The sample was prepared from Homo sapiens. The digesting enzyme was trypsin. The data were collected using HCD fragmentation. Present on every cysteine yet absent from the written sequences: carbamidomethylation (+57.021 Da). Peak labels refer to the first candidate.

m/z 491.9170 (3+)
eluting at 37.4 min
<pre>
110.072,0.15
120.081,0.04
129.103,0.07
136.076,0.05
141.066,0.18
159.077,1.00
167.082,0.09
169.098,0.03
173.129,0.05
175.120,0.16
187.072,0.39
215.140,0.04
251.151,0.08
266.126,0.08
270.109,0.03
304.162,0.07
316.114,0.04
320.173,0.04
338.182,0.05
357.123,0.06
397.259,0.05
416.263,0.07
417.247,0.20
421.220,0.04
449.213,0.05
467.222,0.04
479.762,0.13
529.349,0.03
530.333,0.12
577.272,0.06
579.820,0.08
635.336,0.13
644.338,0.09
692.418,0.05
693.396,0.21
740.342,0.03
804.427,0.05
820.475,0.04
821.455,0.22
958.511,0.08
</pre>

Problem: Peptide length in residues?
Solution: The peptide is 12 residues long.

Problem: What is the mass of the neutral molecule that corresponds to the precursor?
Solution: 1472.729 Da, calculated as (m/z − 1.00728) × 3.

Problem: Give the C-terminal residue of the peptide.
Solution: Arginine, i.e. R.

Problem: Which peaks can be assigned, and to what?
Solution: 175.120 = y1 +R; 304.162 = y2 +Q(deam); 417.247 = y3 +L; 530.333 = y4 +L; 693.396 = y5 +Y; 821.455 = y6 +Q; 958.511 = y7 +H; 479.762 = y7++; 579.820 = y9++ +SI; 644.338 = y10++ +E; 187.072 = b2 +DA; 316.114 = b3 +E; 804.427 = y6-NH3; 635.336 = y10-H2O++; 159.077 = a2; 251.151 = internal IH; 266.126 = internal HQ; 320.173 = internal SIH-H2O; 338.182 = internal SIH; 110.072 = H immonium; 136.076 = Y immonium

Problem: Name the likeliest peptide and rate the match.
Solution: DAESIHQYLLQ(deam)R - 99%

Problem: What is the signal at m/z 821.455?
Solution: m/z 821.455: y6, the last 6 residues (QYLLQR), charge 1+.